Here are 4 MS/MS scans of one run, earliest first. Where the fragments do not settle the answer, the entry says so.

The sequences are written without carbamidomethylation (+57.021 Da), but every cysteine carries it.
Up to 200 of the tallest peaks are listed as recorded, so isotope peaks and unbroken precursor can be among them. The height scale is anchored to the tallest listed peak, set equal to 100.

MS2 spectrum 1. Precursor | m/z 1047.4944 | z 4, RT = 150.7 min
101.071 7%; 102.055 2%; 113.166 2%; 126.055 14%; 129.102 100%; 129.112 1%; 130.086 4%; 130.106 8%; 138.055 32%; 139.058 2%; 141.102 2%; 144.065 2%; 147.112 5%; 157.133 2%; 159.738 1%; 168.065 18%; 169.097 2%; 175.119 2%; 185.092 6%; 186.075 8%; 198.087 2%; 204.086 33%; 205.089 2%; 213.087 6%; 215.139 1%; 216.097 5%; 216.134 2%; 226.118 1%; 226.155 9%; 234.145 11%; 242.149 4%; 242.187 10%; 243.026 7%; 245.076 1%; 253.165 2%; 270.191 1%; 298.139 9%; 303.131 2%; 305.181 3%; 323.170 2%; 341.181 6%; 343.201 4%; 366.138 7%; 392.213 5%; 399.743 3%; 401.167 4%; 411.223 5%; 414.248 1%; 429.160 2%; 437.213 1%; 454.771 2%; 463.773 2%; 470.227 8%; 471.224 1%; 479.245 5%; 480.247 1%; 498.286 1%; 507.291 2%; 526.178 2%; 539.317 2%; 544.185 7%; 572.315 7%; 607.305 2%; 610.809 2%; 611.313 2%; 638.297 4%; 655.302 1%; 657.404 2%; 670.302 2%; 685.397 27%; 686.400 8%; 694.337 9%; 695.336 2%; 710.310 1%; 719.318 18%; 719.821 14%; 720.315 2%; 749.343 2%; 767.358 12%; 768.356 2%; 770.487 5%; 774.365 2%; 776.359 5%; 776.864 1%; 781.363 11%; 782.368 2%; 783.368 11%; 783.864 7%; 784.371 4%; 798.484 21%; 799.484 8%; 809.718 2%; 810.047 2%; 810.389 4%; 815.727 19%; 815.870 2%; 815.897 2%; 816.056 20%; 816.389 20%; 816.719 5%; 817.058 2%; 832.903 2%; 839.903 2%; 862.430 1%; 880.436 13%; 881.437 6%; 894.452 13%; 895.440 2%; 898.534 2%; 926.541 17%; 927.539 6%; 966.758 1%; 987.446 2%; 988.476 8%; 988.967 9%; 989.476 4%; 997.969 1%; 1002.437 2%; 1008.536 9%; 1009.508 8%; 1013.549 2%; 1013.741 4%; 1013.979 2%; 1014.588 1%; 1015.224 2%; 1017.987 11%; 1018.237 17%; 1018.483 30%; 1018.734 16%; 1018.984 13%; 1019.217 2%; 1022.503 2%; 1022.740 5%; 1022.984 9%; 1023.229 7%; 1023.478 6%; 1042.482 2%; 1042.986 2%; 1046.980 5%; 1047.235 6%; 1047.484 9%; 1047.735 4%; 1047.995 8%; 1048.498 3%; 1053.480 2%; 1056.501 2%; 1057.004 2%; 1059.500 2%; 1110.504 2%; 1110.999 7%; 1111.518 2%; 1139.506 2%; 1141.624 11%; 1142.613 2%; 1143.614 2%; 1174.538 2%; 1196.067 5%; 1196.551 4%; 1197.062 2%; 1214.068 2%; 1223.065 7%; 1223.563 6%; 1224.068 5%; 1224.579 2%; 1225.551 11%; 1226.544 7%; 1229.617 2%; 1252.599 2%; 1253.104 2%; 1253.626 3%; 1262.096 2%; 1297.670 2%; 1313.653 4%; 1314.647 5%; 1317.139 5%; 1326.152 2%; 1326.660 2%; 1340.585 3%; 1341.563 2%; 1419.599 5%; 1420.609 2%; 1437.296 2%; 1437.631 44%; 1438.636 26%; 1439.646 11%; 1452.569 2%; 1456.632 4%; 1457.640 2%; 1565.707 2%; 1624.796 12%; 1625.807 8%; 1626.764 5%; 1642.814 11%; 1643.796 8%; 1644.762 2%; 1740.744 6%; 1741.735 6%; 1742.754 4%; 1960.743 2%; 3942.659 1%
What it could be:
1. LRSGSALLQSQSS(ph)TEDPKDEPAELKPDSEDLSSQSSASK isolated at M+2 | 0.40
2. LRSGSALLQSQS(ph)STEDPKDEPAELKPDSEDLSSQSSASK isolated at M+2 | 0.30
3. LRSGSALLQSQSST(ph)EDPKDEPAELKPDSEDLSSQSSASK isolated at M+2 | 0.20
Protein match: E3 ubiquitin-protein ligase BRE1A (RNF20, Q5VTR2)
Species: Homo sapiens
Peak labels under the best match: [(147.112, "y1"), (234.145, "y2"), (305.181, "y3"), (392.213, "y4"), (479.245, "y5"), (607.305, "y6"), (694.337, "y7"), (781.363, "y8"), (894.452, "y9"), (1225.551, "y12"), (1340.585, "y13"), (1437.631, "y14"), (719.318, "y14++"), (1565.707, "y15"), (783.368, "y15++"), (839.903, "y16++"), (988.476, "y19++"), (1110.504, "y21++"), (1174.538, "y22++"), (1223.065, "y23++"), (815.727, "y23+++"), (270.191, "b2"), (414.248, "b4"), (572.315, "b6"), (685.397, "b7"), (343.201, "b7++"), (798.484, "b8"), (399.743, "b8++"), (926.541, "b9"), (463.773, "b9++"), (507.291, "b10++"), (1141.624, "b11"), (1740.744, "b16"), (987.446, "b27+++"), (1059.500, "b29+++"), (129.102, "y1-H2O"), (130.086, "y1-NH3"), (216.134, "y2-H2O"), (1419.599, "y14-H2O"), (710.310, "y14-H2O++"), (774.365, "y15-H2O++"), (895.440, "y17-H2O++"), (1214.068, "y23-H2O++"), (253.165, "b2-NH3"), (454.771, "b9-H2O++"), (498.286, "b10-H2O++"), (1297.670, "b13-H3PO4"), (1642.814, "b16-H3PO4"), (1056.501, "b20-H3PO4++"), (657.404, "a7"), (770.487, "a8"), (1022.503, "p-H3PO4++++"), (1042.482, "p-H2O++++"), (1046.980, "p++++"), (198.087, "int GSA-H2O"), (216.097, "int GSA"), (298.139, "int EPA"), (303.131, "int SQS"), (341.181, "int DPK"), (411.223, "int PAEL"), (429.160, "int PDSE"), (470.227, "int EDPK"), (539.317, "int PAELK"), (544.185, "int PDSED"), (101.071, "Q immonium"), (102.055, "E immonium"), (129.112, "R immonium"), (130.106, "y1-H2O isotope"), (480.247, "y5 isotope"), (686.400, "b7 isotope"), (695.336, "y7 isotope"), (719.821, "y14++ isotope"), (782.368, "y8 isotope"), (783.864, "y15++ isotope"), (784.371, "y15++ 2nd isotope"), (799.484, "b8 isotope"), (816.056, "y23+++ isotope"), (816.389, "y23+++ 2nd isotope"), (816.719, "y23+++ 3rd isotope"), (927.539, "b9 isotope"), (1047.235, "p++++ isotope"), (1047.484, "p++++ 2nd isotope"), (1047.735, "p++++ 3rd isotope"), (1057.004, "b20-H3PO4++ isotope"), (1110.999, "y21++ isotope"), (1223.563, "y23++ isotope"), (1224.068, "y23++ 2nd isotope"), (1224.579, "y23++ 3rd isotope"), (1226.544, "y12 isotope"), (1420.609, "y14-H2O isotope"), (1438.636, "y14 isotope"), (1439.646, "y14 2nd isotope"), (1741.735, "b16 isotope")]

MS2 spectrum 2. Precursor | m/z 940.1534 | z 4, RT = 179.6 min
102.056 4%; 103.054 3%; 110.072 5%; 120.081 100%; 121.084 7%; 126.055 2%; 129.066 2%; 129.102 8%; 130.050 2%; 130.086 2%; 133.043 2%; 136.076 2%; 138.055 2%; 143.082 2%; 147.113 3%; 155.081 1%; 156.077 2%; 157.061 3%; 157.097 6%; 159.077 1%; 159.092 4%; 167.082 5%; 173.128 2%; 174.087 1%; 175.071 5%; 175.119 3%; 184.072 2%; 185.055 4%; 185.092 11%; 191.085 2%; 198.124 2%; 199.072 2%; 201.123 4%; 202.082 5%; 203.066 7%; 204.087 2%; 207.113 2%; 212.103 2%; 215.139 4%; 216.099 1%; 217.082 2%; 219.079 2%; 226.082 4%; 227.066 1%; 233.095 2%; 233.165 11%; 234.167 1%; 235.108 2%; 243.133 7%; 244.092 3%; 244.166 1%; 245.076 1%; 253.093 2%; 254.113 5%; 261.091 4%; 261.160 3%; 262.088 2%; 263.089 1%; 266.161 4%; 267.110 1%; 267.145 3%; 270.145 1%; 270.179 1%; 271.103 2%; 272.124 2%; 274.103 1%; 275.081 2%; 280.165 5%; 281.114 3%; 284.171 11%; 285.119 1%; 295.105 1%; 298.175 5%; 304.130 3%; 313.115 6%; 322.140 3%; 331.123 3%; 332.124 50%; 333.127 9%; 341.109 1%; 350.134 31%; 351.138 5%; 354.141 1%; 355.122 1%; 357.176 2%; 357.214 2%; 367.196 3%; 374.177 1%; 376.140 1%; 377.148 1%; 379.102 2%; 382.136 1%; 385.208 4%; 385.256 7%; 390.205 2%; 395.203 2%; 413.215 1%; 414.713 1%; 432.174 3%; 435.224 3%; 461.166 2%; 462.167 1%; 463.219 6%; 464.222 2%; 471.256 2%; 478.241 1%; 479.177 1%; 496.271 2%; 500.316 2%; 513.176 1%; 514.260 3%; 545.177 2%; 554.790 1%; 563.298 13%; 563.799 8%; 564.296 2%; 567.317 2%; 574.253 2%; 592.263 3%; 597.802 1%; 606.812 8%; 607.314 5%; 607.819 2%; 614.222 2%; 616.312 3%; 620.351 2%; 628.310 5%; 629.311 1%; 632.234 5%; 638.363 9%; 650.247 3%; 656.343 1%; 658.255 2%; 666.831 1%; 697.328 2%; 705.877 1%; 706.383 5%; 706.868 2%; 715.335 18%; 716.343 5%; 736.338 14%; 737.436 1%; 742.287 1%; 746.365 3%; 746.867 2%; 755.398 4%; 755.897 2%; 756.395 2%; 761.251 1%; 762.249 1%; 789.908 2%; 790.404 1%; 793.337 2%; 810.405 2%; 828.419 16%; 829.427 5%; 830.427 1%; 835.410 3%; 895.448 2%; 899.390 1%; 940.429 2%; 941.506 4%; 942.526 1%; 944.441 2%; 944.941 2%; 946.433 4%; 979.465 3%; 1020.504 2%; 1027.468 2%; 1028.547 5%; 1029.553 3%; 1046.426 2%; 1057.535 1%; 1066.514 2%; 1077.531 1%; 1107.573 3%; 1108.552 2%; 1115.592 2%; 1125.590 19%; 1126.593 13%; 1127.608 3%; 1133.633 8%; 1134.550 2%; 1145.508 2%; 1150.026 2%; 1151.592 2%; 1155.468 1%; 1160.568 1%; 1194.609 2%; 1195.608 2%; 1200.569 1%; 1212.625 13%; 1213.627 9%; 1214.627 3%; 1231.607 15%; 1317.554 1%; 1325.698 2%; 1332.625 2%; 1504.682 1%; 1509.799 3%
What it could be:
1. DSFIENSSS(ph)NCTSGSSKPNS(ph)PSISPSILSNTEHK isolated at M+2 | 0.15
2. DSFIENSS(ph)SNCTSGSSKPNS(ph)PSISPSILSNTEHK isolated at M+2 | 0.15
3. DSFIENSSSNCTS(ph)GSSKPNS(ph)PSISPSILSNTEHK isolated at M+2 | 0.15
4. DSFIENSSSNCTSGSS(ph)KPNS(ph)PSISPSILSNTEHK isolated at M+2 | 0.15
Peak labels under the best match: [(147.113, "y1"), (284.171, "y2"), (413.215, "y3"), (207.113, "y3++"), (514.260, "y4"), (628.310, "y5"), (715.335, "y6"), (828.419, "y7"), (414.713, "y7++"), (471.256, "y8++"), (1028.547, "y9"), (1125.590, "y10"), (563.298, "y10++"), (1212.625, "y11"), (606.812, "y11++"), (1325.698, "y12"), (706.868, "y13++"), (1509.799, "y14"), (755.398, "y14++"), (944.441, "y17++"), (203.066, "b2"), (350.134, "b3"), (463.219, "b4"), (592.263, "b5"), (793.337, "b7"), (129.102, "y1-H2O"), (130.086, "y1-NH3"), (266.161, "y2-H2O"), (267.145, "y2-NH3"), (395.203, "y3-H2O"), (697.328, "y6-H2O"), (810.405, "y7-H2O"), (1107.573, "y10-H2O"), (1108.552, "y10-NH3"), (554.790, "y10-NH3++"), (1194.609, "y11-H2O"), (597.802, "y11-H2O++"), (789.908, "y15-H3PO4++"), (895.448, "y17-H3PO4++"), (185.055, "b2-H2O"), (332.124, "b3-H2O"), (574.253, "b5-H2O"), (175.071, "a2"), (322.140, "a3"), (435.224, "a4"), (157.097, "int PS-CO"), (167.082, "int PS-H2O"), (173.128, "int SI-CO"), (174.087, "int NS-CO"), (184.072, "int NS-H2O"), (185.092, "int PS"), (201.123, "int SI"), (202.082, "int NS"), (212.103, "int PN"), (215.139, "int IE-CO"), (216.099, "int NT"), (226.082, "int EN-H2O"), (233.165, "int FI-CO"), (235.108, "int SF"), (243.133, "int IE"), (244.092, "int EN"), (254.113, "int SPS-H2O"), (261.160, "int FI"), (262.088, "int CT"), (267.110, "int EH"), (272.124, "int SPS"), (275.081, "int NC"), (280.165, "int PSI-H2O"), (298.175, "int PSI"), (313.115, "int ENS-H2O"), (331.123, "int ENS"), (357.176, "int IEN"), (379.102, "int PNS(ph)"), (385.208, "int PSIS"), (390.205, "int FIE"), (432.174, "int SNTE"), (102.056, "E immonium"), (110.072, "H immonium"), (120.081, "F immonium"), (133.043, "C(cam) immonium"), (121.084, "F immonium isotope"), (234.167, "int FI-CO isotope"), (333.127, "b3-H2O isotope"), (351.138, "b3 isotope"), (464.222, "b4 isotope"), (563.799, "y10++ isotope"), (564.296, "y10++ 2nd isotope"), (607.314, "y11++ isotope"), (607.819, "y11++ 2nd isotope"), (629.311, "y5 isotope"), (716.343, "y6 isotope"), (755.897, "y14++ isotope"), (756.395, "y14++ 2nd isotope"), (790.404, "y15-H3PO4++ isotope"), (829.427, "y7 isotope"), (830.427, "y7 2nd isotope"), (944.941, "y17++ isotope"), (1029.553, "y9 isotope"), (1126.593, "y10 isotope"), (1195.608, "y11-H2O isotope"), (1213.627, "y11 isotope"), (1214.627, "y11 2nd isotope")]

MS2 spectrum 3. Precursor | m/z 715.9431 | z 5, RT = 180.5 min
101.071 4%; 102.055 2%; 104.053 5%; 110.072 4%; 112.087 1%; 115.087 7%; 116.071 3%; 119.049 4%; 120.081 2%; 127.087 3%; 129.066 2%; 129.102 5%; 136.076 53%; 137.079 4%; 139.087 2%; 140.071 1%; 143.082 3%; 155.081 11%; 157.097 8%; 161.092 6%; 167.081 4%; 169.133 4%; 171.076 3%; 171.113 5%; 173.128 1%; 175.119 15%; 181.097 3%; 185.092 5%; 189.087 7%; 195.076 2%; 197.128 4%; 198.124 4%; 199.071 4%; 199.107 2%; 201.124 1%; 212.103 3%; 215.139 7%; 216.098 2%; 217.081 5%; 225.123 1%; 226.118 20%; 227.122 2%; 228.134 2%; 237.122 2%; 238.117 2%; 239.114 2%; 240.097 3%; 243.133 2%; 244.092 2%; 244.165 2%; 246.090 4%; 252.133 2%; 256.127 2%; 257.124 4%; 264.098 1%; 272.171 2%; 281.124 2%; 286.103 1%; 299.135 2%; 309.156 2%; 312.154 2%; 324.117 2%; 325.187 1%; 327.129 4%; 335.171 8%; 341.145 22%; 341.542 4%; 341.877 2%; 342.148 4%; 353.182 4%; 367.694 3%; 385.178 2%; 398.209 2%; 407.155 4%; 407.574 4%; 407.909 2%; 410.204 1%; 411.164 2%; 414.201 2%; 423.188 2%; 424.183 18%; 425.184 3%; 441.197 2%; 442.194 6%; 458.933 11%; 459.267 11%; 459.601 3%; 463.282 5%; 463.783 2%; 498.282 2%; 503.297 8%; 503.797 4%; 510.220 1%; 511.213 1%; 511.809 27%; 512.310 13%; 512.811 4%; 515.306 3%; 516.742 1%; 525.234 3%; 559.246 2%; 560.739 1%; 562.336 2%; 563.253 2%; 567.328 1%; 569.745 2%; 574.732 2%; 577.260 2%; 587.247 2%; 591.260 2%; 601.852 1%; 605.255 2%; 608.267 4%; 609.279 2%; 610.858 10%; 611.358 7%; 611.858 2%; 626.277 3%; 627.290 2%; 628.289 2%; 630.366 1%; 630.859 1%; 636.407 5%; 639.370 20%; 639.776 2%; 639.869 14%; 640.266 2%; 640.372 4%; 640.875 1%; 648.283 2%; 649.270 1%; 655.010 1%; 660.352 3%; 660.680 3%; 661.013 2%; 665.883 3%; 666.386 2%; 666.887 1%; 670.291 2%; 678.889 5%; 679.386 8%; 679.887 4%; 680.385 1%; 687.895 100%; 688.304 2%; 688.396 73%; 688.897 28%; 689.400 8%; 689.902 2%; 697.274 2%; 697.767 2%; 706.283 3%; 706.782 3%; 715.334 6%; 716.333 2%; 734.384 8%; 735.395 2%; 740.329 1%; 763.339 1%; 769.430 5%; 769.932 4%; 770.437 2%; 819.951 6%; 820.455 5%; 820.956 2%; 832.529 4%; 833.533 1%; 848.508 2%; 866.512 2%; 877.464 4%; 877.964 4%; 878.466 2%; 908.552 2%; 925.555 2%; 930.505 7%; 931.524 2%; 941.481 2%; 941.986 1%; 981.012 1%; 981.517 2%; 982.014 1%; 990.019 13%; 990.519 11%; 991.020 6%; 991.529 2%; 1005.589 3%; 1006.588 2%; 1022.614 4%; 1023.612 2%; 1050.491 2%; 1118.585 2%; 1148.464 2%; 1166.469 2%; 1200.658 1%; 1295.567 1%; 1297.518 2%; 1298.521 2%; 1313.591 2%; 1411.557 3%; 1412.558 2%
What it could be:
1. TSS(ph)DSALHTSVMNPSPQDTYPGPTPPSILPSRR isolated at M+2 | 0.35
2. TSSDS(ph)ALHTSVMNPSPQDTYPGPTPPSILPSRR isolated at M+2 | 0.25
3. TSSDSALHTS(ph)VMNPSPQDTYPGPTPPSILPSRR isolated at M+2 | 0.10
4. TSSDSALHT(ph)SVMNPSPQDTYPGPTPPSILPSRR isolated at M+2 | 0.10
Protein match: CREB-regulated transcription coactivator 2 (CRTC2, Q53ET0)
Species: Homo sapiens
Peak labels under the best match: [(175.119, "y1"), (515.306, "y4"), (925.555, "y8"), (463.282, "y8++"), (1022.614, "y9"), (511.809, "y9++"), (341.542, "y9+++"), (562.336, "y10++"), (610.858, "y11++"), (407.574, "y11+++"), (639.370, "y12++"), (687.895, "y13++"), (458.933, "y13+++"), (769.430, "y14++"), (819.951, "y15++"), (877.464, "y16++"), (990.019, "y18++"), (660.352, "y18+++"), (189.087, "b2"), (1166.469, "b11"), (1297.518, "b12"), (1411.557, "b13"), (706.283, "b13++"), (498.282, "y4-NH3"), (1005.589, "y9-NH3"), (503.297, "y9-NH3++"), (601.852, "y11-H2O++"), (630.366, "y12-H2O++"), (630.859, "y12-NH3++"), (678.889, "y13-H2O++"), (679.386, "y13-NH3++"), (981.012, "y18-H2O++"), (171.076, "b2-H2O"), (1148.464, "b11-H2O"), (574.732, "b11-H2O++"), (697.274, "b13-H2O++"), (697.767, "b13-NH3++"), (161.092, "a2"), (127.087, "int PG-CO"), (155.081, "int PG"), (157.097, "int PS-CO"), (167.081, "int PS-H2O"), (171.113, "int PT-CO"), (173.128, "int SI-CO"), (181.097, "int PT-H2O"), (185.092, "int PS"), (198.124, "int PQ-CO"), (199.071, "int DT-H2O"), (199.107, "int PT"), (201.124, "int SI"), (212.103, "int NP"), (216.098, "int QD-CO"), (217.081, "int DT"), (226.118, "int PQ"), (238.117, "int GPT-H2O"), (239.114, "int HT"), (244.092, "int QD"), (246.090, "int MN"), (252.133, "int PGP"), (256.127, "int GPT"), (281.124, "int NPS-H2O"), (299.135, "int NPS"), (341.145, "int PQD"), (353.182, "int PGPT"), (410.204, "int PSPQ"), (442.194, "int PQDT"), (525.234, "int PSPQD"), (605.255, "int PQDTY"), (626.277, "int PSPQDT"), (101.071, "Q immonium"), (104.053, "M immonium"), (110.072, "H immonium"), (112.087, "R-NH3 immonium"), (136.076, "Y immonium"), (137.079, "Y immonium isotope"), (227.122, "int PQ isotope"), (341.877, "y9+++ isotope"), (342.148, "int PQD isotope"), (407.909, "y11+++ isotope"), (459.267, "y13+++ isotope"), (459.601, "y13+++ 2nd isotope"), (463.783, "y8++ isotope"), (503.797, "y9-NH3++ isotope"), (512.310, "y9++ isotope"), (512.811, "y9++ 2nd isotope"), (611.358, "y11++ isotope"), (611.858, "y11++ 2nd isotope"), (639.869, "y12++ isotope"), (640.372, "y12++ 2nd isotope"), (640.875, "y12++ 3rd isotope"), (679.887, "y13-NH3++ isotope"), (680.385, "y13-NH3++ 2nd isotope"), (688.396, "y13++ isotope"), (688.897, "y13++ 2nd isotope"), (689.400, "y13++ 3rd isotope"), (706.782, "b13++ isotope"), (769.932, "y14++ isotope"), (770.437, "y14++ 2nd isotope"), (820.455, "y15++ isotope"), (820.956, "y15++ 2nd isotope"), (877.964, "y16++ isotope"), (878.466, "y16++ 2nd isotope"), (981.517, "y18-H2O++ isotope"), (982.014, "y18-H2O++ 2nd isotope"), (990.519, "y18++ isotope"), (991.020, "y18++ 2nd isotope"), (991.529, "y18++ 3rd isotope"), (1006.588, "y9-NH3 isotope"), (1023.612, "y9 isotope"), (1298.521, "b12 isotope"), (1412.558, "b13 isotope")]

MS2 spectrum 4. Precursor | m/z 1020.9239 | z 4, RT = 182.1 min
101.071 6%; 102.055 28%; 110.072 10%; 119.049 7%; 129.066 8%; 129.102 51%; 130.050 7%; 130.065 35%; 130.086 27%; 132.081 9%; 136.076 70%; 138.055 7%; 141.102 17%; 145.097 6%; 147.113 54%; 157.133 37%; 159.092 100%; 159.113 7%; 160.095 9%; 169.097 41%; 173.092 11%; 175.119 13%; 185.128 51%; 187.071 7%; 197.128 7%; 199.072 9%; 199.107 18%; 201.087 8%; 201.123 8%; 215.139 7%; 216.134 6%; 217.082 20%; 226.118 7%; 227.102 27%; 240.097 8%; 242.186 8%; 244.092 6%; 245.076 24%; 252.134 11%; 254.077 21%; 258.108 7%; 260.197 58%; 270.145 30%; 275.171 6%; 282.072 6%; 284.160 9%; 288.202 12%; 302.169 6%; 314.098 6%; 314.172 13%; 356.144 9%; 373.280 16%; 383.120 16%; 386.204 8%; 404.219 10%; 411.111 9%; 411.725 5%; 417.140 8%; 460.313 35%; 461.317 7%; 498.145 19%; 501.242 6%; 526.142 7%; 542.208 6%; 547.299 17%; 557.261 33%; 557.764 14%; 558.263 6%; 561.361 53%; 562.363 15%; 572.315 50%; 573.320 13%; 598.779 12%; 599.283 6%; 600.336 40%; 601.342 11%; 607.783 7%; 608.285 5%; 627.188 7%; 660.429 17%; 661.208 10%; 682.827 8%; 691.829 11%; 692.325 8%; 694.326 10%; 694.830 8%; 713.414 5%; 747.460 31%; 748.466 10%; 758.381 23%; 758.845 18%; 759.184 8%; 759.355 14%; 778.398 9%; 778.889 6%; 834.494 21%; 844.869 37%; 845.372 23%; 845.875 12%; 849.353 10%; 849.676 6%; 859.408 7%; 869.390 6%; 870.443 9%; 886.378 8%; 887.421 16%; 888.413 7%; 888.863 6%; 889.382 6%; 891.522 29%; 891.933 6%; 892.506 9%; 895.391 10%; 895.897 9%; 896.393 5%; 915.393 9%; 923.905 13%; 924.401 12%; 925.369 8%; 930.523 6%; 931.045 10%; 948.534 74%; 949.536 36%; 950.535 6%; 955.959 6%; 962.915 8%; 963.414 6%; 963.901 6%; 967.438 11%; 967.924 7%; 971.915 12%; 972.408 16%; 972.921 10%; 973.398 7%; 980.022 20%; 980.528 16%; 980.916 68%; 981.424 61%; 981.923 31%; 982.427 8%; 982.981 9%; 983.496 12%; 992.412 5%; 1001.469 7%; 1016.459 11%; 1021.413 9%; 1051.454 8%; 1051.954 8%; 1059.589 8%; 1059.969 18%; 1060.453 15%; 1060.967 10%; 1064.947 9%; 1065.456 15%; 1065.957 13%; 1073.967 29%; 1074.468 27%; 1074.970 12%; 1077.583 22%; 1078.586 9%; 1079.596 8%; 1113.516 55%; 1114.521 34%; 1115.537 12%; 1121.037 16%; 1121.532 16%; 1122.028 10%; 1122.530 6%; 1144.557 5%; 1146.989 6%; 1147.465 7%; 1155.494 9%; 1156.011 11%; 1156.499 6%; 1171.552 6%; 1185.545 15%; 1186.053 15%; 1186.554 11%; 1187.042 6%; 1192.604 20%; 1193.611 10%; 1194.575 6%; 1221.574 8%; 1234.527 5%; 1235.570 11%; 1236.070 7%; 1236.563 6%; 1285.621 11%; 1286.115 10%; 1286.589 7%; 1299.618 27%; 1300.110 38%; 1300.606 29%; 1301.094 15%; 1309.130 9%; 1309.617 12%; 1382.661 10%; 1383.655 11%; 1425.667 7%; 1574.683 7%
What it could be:
1. LAESSKQDRENEEGDTGNWYS(ph)S(ph)DEDEGGSSVTSILK isolated at M+1 | 0.75
2. LAESSKQDRENEEGDTGNWY(ph)S(ph)SDEDEGGSSVTSILK isolated at M+1 | 0.10
3. LAESSKQDRENEEGDTGNWY(ph)SS(ph)DEDEGGSSVTSILK isolated at M+1 | 0.10
Protein match: Zinc finger CCCH domain-containing protein 4 (ZC3H4, Q9UPT8)
Species: Homo sapiens
Peak labels under the best match: [(147.113, "y1"), (260.197, "y2"), (373.280, "y3"), (460.313, "y4"), (561.361, "y5"), (660.429, "y6"), (747.460, "y7"), (834.494, "y8"), (891.522, "y9"), (948.534, "y10"), (1077.583, "y11"), (1192.604, "y12"), (185.128, "b2"), (314.172, "b3"), (859.408, "b8"), (1144.557, "b10"), (694.326, "b12++"), (758.845, "b13++"), (844.869, "b15++"), (895.391, "b16++"), (923.905, "b17++"), (1073.967, "b19++"), (1155.494, "b20++"), (129.102, "y1-H2O"), (130.086, "y1-NH3"), (242.186, "y2-H2O"), (930.523, "y10-H2O"), (915.393, "b17-NH3++"), (971.915, "b18-H2O++"), (972.408, "b18-NH3++"), (1065.456, "b19-NH3++"), (1146.989, "b20-NH3++"), (157.133, "a2"), (173.092, "int AE-CO"), (187.071, "int EG"), (199.072, "int ES-H2O"), (201.087, "int AE"), (201.123, "int VT"), (216.134, "int SK"), (217.082, "int ES"), (244.092, "int QD"), (245.076, "int DE"), (284.160, "int TSI-H2O"), (302.169, "int TSI"), (101.071, "Q immonium"), (102.055, "E immonium"), (136.076, "Y immonium"), (159.092, "W immonium"), (160.095, "W immonium isotope"), (461.317, "y4 isotope"), (562.363, "y5 isotope"), (694.830, "b12++ isotope"), (748.466, "y7 isotope"), (845.372, "b15++ isotope"), (845.875, "b15++ 2nd isotope"), (895.897, "b16++ isotope"), (896.393, "b16++ 2nd isotope"), (924.401, "b17++ isotope"), (949.536, "y10 isotope"), (950.535, "y10 2nd isotope"), (1065.957, "b19-NH3++ isotope"), (1074.468, "b19++ isotope"), (1074.970, "b19++ 2nd isotope"), (1078.586, "y11 isotope"), (1079.596, "y11 2nd isotope"), (1193.611, "y12 isotope")]

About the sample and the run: Origin (species): Homo sapiens. Phosphoproteomics of human multiple myeloma cell lines to study RAS-related signaling. Here two lines, MM.1S and AMO-1, are profiled in three biological replicates each, label-free. Enzyme: trypsin. Spectra were recorded on Q Exactive Plus using HCD fragmentation.